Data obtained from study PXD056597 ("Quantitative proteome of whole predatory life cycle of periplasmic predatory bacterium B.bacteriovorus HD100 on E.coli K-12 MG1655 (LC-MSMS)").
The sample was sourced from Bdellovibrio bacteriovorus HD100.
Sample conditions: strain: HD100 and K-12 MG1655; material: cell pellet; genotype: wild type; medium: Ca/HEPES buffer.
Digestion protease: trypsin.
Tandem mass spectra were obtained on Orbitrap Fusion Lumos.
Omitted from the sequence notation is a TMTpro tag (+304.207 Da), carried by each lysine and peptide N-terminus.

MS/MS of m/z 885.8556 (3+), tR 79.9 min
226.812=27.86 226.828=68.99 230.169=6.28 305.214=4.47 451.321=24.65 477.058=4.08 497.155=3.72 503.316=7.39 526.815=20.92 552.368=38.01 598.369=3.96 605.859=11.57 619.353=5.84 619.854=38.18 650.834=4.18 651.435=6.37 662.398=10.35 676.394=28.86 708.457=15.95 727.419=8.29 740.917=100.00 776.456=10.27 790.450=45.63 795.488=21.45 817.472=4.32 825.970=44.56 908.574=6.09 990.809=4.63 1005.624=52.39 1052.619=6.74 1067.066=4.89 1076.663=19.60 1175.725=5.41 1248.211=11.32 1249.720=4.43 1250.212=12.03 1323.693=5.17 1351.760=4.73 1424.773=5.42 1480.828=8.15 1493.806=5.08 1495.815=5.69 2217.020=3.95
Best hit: GKEEWIEVAPLSGVTK (0.99)
PTMs: only the fixed ones
Molecular formula: C103[13C]21H202N22[15N]6O34
Error: -0.6 ppm
Backbone bonds with an ion: 12 of 15
Protein: Uncharacterized protein (Bd1235, Q6MNL3)
Species: Bdellovibrio bacteriovorus
Neutral mass: 2654.545 Da
Order taken from the database: G1-E4
Annotated peaks: 451.321 y1 | 552.368 y2 | 651.435 y3 | 708.457 y4 | 795.488 y5 | 908.574 y6 | 1005.624 y7 | 503.316 y7^2 | 1076.663 y8 | 1175.725 y9 | 1052.619 b4 | 526.815 b4^2 | 619.854 b5^2 | 676.394 b6^2 | 1480.828 b7 | 740.917 b7^2 | 790.450 b8^2 | 825.970 b9^2 | 305.214 cleaved tag